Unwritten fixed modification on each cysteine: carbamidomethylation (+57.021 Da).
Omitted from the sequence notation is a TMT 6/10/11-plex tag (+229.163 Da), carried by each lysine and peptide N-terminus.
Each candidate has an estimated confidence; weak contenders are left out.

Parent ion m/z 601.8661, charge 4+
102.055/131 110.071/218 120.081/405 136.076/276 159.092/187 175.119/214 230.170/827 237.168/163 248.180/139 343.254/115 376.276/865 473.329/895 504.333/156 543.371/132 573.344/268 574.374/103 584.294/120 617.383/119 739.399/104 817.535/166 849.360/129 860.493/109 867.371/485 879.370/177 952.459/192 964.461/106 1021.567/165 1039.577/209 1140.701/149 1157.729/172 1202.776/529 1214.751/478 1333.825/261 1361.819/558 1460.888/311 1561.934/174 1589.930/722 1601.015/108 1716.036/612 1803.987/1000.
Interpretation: ETLINKGFVEIQTPK
Probability: 99%
Mods: only the fixed ones
Elemental formula: C102[13C]12H189N22[15N]3O30
Share of listed intensity explained: 53%
Source protein: Aspartate--tRNA ligase, cytoplasmic (DARS1, P14868)
Location: 208-222
Observed mass: 2403.435 Da
Residues the ladder does not order: E1-L3, I4-K6, I11-Q12
Peak annotations: [(376.276, "y1"), (473.329, "y2"), (237.168, "y2^2"), (574.374, "y3"), (573.344, "b3"), (1157.729, "b6"), (1214.751, "b7"), (1361.819, "b8"), (1460.888, "b9"), (1589.930, "b10"), (1140.701, "b6-NH3"), (1333.825, "a8"), (1561.934, "a10"), (102.055, "immonium E"), (120.081, "immonium F"), (230.170, "tag ion")]

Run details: Organism: Homo sapiens. Recorded for this sample: material: esophageal biopsy; multiplexed: Barrett's esophagus, paired adjacent normal and non-Barrett's control biopsies. Cleavage enzyme: trypsin. These spectra were measured on Q Exactive HF-X. Where isotope peaks gave a fragment's charge, it was converted to its singly charged m/z.